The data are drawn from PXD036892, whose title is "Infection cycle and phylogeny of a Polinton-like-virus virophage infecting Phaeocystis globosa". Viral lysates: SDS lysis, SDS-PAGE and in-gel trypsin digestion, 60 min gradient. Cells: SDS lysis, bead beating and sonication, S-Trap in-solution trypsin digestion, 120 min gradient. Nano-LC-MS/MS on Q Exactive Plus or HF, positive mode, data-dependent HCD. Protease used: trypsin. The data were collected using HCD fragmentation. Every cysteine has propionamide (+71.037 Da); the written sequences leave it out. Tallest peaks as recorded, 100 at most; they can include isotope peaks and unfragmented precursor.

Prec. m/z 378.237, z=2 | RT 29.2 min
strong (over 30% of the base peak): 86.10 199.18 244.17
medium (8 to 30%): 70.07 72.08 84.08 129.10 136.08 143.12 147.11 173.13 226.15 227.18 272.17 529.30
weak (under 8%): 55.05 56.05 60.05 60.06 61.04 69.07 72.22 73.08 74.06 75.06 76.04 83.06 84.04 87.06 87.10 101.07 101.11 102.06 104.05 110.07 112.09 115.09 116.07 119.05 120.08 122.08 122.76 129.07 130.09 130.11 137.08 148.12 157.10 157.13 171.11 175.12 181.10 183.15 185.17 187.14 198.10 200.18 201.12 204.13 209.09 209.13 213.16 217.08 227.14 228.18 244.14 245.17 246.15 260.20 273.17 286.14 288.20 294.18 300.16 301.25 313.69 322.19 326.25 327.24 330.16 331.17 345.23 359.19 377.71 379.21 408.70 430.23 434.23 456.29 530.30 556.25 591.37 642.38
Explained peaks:
mz,ion
147.11,y1 +K
244.17,y2 +P
359.19,y3 +D
430.23,y4 +A
529.30,y5 +V
642.38,y6 +L
227.18,b2 +LL
326.25,b3 +V
129.10,y1-H2O
130.09,y1-NH3
226.15,y2-H2O
227.14,y2-NH3
199.18,a2
143.12,internal VA-CO
171.11,internal VA
185.17,internal LV-CO
213.16,internal LV
286.14,internal VAD
70.07,imm. P
72.08,imm. V
84.08,imm. K-NH3
86.10,imm. L/I
101.11,imm. K
73.08,imm. V iso1
87.10,imm. L/I iso1
130.11,y1-H2O iso1
148.12,y1 iso1
200.18,a2 iso1
228.18,b2 iso1
245.17,y2 iso1
530.30,y5 iso1
Best candidate: LLVADPK [0.99]
Modifications: none | Chemical formula: C35H62N8O10 | Monoisotopic mass: 754.4589 Da | Protein: cGMP-dependent protein kinase (PANT1444_LOCUS20187, A0A7S0NF65) | Measured neutral mass: 754.459 Da | Residues the ladder does not order: none